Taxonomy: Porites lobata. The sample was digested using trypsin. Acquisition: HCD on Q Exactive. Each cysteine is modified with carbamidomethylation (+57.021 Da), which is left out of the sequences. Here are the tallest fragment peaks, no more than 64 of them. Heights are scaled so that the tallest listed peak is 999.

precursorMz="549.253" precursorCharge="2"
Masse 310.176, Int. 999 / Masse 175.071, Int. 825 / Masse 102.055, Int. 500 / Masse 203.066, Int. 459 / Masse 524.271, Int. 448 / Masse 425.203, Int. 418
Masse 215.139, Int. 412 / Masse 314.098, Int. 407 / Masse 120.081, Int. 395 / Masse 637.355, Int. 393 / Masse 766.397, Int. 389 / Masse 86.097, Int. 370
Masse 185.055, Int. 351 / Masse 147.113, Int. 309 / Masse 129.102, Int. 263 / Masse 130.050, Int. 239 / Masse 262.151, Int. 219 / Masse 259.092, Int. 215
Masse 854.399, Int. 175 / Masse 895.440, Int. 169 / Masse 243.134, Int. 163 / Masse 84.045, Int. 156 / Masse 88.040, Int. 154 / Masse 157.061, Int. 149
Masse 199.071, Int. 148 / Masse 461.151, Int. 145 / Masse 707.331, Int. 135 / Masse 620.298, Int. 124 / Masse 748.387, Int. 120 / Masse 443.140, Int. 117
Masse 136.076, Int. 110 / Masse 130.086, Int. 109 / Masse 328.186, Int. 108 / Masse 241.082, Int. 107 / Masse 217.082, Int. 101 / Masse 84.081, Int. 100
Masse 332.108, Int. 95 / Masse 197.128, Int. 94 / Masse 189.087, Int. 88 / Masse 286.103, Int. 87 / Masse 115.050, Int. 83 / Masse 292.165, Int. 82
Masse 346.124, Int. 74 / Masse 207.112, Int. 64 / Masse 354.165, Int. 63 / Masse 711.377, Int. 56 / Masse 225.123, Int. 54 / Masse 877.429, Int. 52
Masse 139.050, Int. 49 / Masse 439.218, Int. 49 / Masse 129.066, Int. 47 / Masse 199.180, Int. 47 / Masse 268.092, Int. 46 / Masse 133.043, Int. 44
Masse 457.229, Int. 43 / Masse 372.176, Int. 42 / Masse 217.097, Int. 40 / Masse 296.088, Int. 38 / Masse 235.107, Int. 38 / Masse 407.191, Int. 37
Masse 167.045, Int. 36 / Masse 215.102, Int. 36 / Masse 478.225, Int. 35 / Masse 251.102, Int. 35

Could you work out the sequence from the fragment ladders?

The precursor at m/z 549.253, charge 2+, has a neutral mass of 1096.491 Da.

y ions in order from the C-terminus, measured from water plus a proton (19.018):
y1 147.113: +128.095 = K
y2 310.176: +163.063 = Y
y3 425.203: +115.027 = D
y4 524.271: +99.068 = V
y5 637.355: +113.084 = L/I
y6 766.397: +129.042 = E
y7 895.440: +129.043 = E
Whole peptide (MH+) minus the last y ion: 202.06 = a gap that fits A + M, or D + S (order open)

The b series is read from the N-terminus and starts from a proton (1.007):
b2 203.066: +202.059 = a gap that fits A + M, or D + S (order open)
b3 332.108: +129.042 = E
b4 461.151: +129.043 = E

These singly charged ions give only part of the sequence: [202.059]EELVDYK. I and L are not distinguished.

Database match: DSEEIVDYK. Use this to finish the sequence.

Gap 202.059 -> DS (202.059)
Total: 1096.492 Da calculated, 1096.491 Da from the precursor.

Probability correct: 99%
Fragment ions:
y1 147.113
y2 310.176
y3 425.203
y4 524.271
y5 637.355
y6 766.397
y7 895.440
b2 203.066
b3 332.108
b4 461.151
y1-H2O 129.102
y1-NH3 130.086
y2-H2O 292.165
y3-H2O 407.191
y6-H2O 748.387
y7-H2O 877.429
y7-H2O++ 439.218
b2-H2O 185.055
b3-H2O 314.098
b4-H2O 443.140
a1 88.040
a2 175.071
int. SE-CO 189.087
int. SE-H2O 199.071
int. VD 215.102
int. EI-CO 215.139
int. SE 217.082
int. EI-H2O 225.123
int. EE-H2O 241.082
int. EI 243.134
int. EE 259.092
int. IVD 328.186
int. SEE 346.124
int. EEI-H2O 354.165
int. EEI 372.176
int. EIVD 457.229
imm. E-H2O 84.045
imm. K-NH3 84.081
imm. L/I 86.097
imm. E 102.055
imm. Y 136.076